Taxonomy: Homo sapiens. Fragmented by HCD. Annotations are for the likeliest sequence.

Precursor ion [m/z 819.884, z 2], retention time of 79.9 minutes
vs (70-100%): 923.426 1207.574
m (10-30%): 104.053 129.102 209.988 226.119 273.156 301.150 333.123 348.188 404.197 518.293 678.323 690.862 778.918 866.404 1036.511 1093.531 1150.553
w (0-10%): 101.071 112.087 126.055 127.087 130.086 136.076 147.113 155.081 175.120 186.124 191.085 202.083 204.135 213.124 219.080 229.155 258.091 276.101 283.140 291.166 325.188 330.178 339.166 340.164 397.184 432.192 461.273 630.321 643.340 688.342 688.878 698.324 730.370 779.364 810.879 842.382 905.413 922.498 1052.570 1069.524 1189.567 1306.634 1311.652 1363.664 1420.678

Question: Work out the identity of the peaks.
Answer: y1 +K 147.113, y2 +G 204.135, y3 +S 291.166, y4 +G 348.188, y5 +L 461.273, y6 +G 518.293, y7 +C[Carbamidomethyl] 678.323, y9 +ST 866.404, y10 +G 923.426, y11 +L 1036.511, y12 +G 1093.531, y13 +G 1150.553, y14 +G 1207.574, y15 +V 1306.634, y16 +G 1363.664, y17 +G 1420.678, b2 +MS 219.080, b3 +G 276.101, b4 +G 333.123, b5 +V 432.192, y1-H2O 129.102, y1-NH3 130.086, y2-H2O 186.124, y3-H2O 273.156, y4-H2O 330.178, y10-H2O 905.413, y14-H2O 1189.567, b3-H2O 258.091, b9-H2O 698.324, b11-H2O 842.382, a2 191.085, a5 404.197, parent-H2O(2+) 810.879, internal-SGG 202.083, internal-SGGV 301.150, imm(M) 104.053

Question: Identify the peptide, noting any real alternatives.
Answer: MSGGVGGGLGSTC[Carbamidomethyl]GLGSGK
ID confidence: almost certain

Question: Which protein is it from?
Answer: Keratin, type II cytoskeletal 78 (KRT78, Q8N1N4), residues 443 to 461.